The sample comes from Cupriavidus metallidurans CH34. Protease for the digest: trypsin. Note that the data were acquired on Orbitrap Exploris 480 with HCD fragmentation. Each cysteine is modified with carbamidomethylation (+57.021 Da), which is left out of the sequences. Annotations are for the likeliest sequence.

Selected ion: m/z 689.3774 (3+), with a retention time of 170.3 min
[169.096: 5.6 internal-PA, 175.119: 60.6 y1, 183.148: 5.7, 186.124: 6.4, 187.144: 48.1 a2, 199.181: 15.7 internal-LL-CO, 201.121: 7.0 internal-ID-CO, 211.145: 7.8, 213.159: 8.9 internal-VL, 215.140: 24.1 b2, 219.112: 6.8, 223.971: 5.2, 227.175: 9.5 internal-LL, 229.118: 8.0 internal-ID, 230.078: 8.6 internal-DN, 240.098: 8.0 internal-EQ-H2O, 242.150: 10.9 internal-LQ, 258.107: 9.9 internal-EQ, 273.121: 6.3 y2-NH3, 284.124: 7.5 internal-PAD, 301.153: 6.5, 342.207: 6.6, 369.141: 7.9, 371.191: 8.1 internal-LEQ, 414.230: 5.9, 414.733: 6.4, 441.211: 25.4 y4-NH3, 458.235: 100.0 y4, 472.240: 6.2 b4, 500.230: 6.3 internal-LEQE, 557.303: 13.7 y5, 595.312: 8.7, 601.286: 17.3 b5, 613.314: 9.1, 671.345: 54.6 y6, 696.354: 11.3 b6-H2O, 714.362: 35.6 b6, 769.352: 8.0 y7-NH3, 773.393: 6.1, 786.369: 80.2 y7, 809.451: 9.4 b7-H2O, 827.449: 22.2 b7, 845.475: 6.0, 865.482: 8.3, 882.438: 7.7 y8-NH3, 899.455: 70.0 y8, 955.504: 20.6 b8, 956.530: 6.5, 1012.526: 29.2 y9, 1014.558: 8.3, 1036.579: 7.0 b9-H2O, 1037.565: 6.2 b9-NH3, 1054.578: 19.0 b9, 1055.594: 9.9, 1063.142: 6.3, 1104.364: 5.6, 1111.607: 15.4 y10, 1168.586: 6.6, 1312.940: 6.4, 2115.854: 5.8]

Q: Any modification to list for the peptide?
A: None to report.

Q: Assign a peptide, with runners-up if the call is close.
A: TLEQELLQVLIDNVPADR [0.99]

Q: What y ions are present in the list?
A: y1, y4, y5, y6, y7, y8, y9 and y10.